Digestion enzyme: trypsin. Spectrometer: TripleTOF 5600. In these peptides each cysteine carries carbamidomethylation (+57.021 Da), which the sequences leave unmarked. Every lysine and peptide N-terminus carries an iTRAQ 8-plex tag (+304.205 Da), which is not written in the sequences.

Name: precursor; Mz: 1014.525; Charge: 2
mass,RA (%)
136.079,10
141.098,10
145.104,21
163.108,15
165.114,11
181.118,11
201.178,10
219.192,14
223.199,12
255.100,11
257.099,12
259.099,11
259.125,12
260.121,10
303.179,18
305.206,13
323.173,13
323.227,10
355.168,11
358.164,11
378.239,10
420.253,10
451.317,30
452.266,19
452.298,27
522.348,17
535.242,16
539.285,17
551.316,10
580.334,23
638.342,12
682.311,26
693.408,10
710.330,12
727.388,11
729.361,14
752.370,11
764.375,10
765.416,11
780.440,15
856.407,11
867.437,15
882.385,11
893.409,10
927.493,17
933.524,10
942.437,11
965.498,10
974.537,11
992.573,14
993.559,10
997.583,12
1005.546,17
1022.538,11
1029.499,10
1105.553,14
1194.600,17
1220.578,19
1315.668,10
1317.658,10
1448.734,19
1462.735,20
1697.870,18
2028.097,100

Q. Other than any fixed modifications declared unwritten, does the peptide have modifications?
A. No modification to report.

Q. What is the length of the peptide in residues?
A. 14 residues in total.

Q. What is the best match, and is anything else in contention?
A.
1. FQLDDVIEAQQFDR, 99%

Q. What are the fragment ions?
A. 305.206 tag ion, 452.266 b1, 580.334 b2, 693.408 b3, 764.375 y6, 893.409 y7, 1005.546 p-H2O++, 1022.538 b6, 1105.553 y9, 1220.578 y10, 1317.658 b9-H2O, 1448.734 y12

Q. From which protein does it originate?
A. aspartate carbamoyltransferase (Ahy_A03g010398, A0A445DM70), residues 74 to 87 (other genes whose proteins hold it: 1).

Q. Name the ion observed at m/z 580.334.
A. The peak at m/z 580.334 is assigned to b2, which represents the first 2 residues (FQ), charge 1+.

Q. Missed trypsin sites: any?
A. None.

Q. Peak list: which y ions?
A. y6, y7, y9, y10 and y12.